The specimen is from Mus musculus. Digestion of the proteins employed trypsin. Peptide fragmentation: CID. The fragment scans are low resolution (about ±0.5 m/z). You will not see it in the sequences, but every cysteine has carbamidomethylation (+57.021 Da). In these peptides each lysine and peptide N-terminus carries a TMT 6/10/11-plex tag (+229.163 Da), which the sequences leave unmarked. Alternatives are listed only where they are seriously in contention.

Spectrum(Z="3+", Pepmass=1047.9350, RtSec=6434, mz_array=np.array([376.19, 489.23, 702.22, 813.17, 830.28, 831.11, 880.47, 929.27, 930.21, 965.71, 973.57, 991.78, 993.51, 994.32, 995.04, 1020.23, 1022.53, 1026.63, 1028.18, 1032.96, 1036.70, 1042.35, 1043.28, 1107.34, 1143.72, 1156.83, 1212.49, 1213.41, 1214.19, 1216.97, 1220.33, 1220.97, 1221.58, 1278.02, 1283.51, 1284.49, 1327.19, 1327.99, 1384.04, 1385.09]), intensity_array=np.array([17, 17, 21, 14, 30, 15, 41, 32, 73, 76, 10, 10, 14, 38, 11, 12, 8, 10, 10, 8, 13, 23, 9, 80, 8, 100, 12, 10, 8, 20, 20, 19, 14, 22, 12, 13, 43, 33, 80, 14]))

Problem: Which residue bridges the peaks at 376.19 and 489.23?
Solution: Peak-to-peak difference 113.04; matches leucine or isoleucine (L/I), residue mass 113.08.

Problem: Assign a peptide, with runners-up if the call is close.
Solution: REGVCAASLPTTMGVVAGILVQNVLK (99%)

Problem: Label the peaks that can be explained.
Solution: 376.19 y1; 489.23 y2; 702.22 y4; 813.17 b5-H2O or y5-NH3; 830.28 y5; 880.47 b15(2+); 929.27 y6; 930.21 b16(2+); 965.71 b17(2+); 994.32 b18(2+); 1042.35 y7 or b8-H2O; 1107.34 b20(2+); 1156.83 b21(2+); 1212.49 y9; 1213.41 y9 isotope; 1220.33 b22(2+); 1278.02 b23(2+); 1283.51 y10; 1327.19 b24(2+); 1384.04 b25(2+)

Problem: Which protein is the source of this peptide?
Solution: Ubiquitin-like modifier-activating enzyme 5 (Uba5, Q8VE47), residues 244 to 269.

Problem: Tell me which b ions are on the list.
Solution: b15, b16, b17, b18, b20, b21, b22, b23, b24 and b25.

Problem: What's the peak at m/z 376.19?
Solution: The identity of the m/z 376.19 peak is y1: the last residue (K), charge 1+.